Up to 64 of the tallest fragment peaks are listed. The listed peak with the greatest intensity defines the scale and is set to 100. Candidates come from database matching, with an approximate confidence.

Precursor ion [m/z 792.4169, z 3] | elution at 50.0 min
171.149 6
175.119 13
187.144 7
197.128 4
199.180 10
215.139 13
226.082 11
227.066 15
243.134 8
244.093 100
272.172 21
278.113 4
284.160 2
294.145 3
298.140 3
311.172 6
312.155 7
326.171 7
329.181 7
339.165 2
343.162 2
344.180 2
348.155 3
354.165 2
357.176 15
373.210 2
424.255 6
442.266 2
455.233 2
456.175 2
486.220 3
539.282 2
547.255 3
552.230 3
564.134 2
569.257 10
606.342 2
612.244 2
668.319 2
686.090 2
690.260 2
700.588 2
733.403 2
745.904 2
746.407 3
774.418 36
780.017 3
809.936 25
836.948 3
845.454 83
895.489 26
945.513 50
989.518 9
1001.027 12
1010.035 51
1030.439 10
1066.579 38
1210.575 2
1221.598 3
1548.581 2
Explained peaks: nothing assigned
Likeliest peptide: unassigned

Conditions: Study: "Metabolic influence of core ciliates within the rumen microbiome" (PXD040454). The biological source of the sample is Capra hircus. Recorded for this sample: material: rumen fluid. Peptides were generated by digestion with trypsin. Measurements were performed with Q Exactive HF as the instrument.